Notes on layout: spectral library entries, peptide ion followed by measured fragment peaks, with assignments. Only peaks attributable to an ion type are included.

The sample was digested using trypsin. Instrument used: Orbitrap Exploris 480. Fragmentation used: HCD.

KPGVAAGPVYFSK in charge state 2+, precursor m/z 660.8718
120.081 56 immonium F
129.103 100 y1-H2O
136.076 58 immonium Y
147.113 28 y1
209.127 26 b2-NH3
216.135 20 y2-H2O
226.157 50 b2
234.145 83 y2
254.149 25 b6-NH3++
381.214 41 y3
544.279 28 y4
596.823 50 y12++
651.856 45 p-H2O++
652.354 72 p-NH3++
777.468 45 b9
797.409 26 y7
868.460 32 y8
939.489 62 y9
940.517 68 b10
1087.597 50 b11
1095.585 46 y11
1192.645 68 y12
Match probability: 0.99

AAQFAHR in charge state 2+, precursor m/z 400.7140
101.071 43 immonium Q
110.072 7 immonium H
112.088 4 immonium R-NH3
115.087 43 a2
120.082 2 immonium F
143.082 28 b2
158.093 2 y1-NH3
175.120 33 y1
200.104 12 int. AQ
209.105 2 int. AH
243.147 2 a3
248.142 3 int. QF-CO
265.647 3 y4++
271.141 12 b3
276.135 2 int. QF
295.155 3 y2-NH3
312.181 13 y2
321.164 48 y5-NH3++
329.675 8 y5++
356.176 1 int. FAH
365.195 13 y6++
383.217 37 y3
484.230 2 int. QFAH
513.263 4 y4-NH3
530.286 100 y4
641.319 28 y5-NH3
658.345 52 y5
712.353 4 y6-NH3
729.381 7 y6
Match probability: 0.99